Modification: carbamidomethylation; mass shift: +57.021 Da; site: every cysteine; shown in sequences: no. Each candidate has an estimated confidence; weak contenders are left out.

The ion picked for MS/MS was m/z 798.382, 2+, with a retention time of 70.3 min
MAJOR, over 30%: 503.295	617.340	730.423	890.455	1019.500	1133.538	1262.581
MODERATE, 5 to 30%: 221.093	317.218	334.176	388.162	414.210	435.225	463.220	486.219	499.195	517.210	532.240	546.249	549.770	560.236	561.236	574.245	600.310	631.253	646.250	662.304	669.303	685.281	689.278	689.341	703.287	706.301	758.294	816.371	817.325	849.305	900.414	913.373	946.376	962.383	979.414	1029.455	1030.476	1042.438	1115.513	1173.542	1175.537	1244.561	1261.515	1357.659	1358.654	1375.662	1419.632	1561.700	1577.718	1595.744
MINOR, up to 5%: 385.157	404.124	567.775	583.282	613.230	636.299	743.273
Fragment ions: b2 (221.093), y3 (317.218), b3 (334.176), CIN internal (388.162), NEC internal (404.124), INW internal (414.210), a4 (435.225), b4 (463.220), LENE internal (486.219), y4 (503.295), NECI internal (517.210), b5-NH3 (560.236), CINW internal (574.245), y5-NH3 (600.310), y5 (617.340), b6-NH3 (689.278), b6 (706.301), y6 (730.423), b7-NH3 (849.305), y7 (890.455), b8-NH3 (962.383), b8 (979.414), y8 (1019.500), y9 (1133.538), y10-H2O (1244.561), b10-H2O (1261.515), y10 (1262.581), y11-H2O (1357.659), y11-NH3 (1358.654), y11 (1375.662), parent (1595.744)
What it could be: {"GYLENECINWLGK": "99%"}
Mods: only the fixed ones | Chemical formula: C71H106N18O22S | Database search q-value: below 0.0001 | Observed mass: 1594.749 Da | Residues whose order the peaks leave open: G1-Y2, L11-K13

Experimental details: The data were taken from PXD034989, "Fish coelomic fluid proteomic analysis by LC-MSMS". Digestion: trypsin. Analysis was carried out on timsTOF Pro.